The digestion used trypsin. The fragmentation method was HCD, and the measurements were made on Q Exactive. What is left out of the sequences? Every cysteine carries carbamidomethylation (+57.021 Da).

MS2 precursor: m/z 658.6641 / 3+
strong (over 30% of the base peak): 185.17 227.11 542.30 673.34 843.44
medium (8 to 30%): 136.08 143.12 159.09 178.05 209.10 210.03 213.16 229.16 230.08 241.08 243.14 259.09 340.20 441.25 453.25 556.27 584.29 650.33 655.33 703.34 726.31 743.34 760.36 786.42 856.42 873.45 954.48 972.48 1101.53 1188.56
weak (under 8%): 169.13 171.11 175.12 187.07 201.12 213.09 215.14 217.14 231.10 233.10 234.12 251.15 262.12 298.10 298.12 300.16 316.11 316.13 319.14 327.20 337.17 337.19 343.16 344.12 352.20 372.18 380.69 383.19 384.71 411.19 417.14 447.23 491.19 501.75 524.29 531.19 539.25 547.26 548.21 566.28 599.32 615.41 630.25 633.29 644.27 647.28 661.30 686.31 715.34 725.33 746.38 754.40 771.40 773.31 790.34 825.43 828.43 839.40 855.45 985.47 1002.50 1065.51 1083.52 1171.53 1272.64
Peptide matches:
- VINDNFGIEEGLMTTIHA (confidence 99%)
Molecular formula: C86H136N22O29S | Calculated monoisotopic mass: 1972.9564 Da | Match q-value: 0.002 | Order not shown by the fragments: V1-I2, D4-N5, H17-A18
Peak identities: 227.11: y2 | 340.20: y3 | 441.25: y4 | 542.30: y5 | 673.34: y6 | 337.17: y6++ | 786.42: y7 | 843.44: y8 | 972.48: y9 | 1101.53: y10 | 213.16: b2 | 327.20: b3 | 556.27: b5 | 703.34: b6 | 760.36: b7 | 873.45: b8 | 1002.50: b9 | 1188.56: b11 | 209.10: y2-H2O | 524.29: y5-H2O | 655.33: y6-H2O | 384.71: y7-H2O++ | 825.43: y8-H2O | 954.48: y9-H2O | 1083.52: y10-H2O | 539.25: b5-NH3 | 686.31: b6-NH3 | 743.34: b7-NH3 | 856.42: b8-NH3 | 985.47: b9-NH3 | 1171.53: b11-NH3 | 185.17: a2 | 143.12: internal GI-CO | 171.11: internal GI | 187.07: internal EG | 215.14: internal TI | 230.08: internal ND | 231.10: internal EE-CO | 233.10: internal MT | 234.12: internal NF-CO | 241.08: internal EE-H2O | 243.14: internal IE | 251.15: internal IH | 259.09: internal EE | 262.12: internal NF | 298.10: internal EEG-H2O | 300.16: internal GIE | 316.11: internal EEG | 319.14: internal NFG | 343.16: internal IND | 344.12: internal NDN | 352.20: internal TIH | 372.18: internal IEE | 447.23: internal LMTT | 453.25: internal TTIH | 491.19: internal NDNF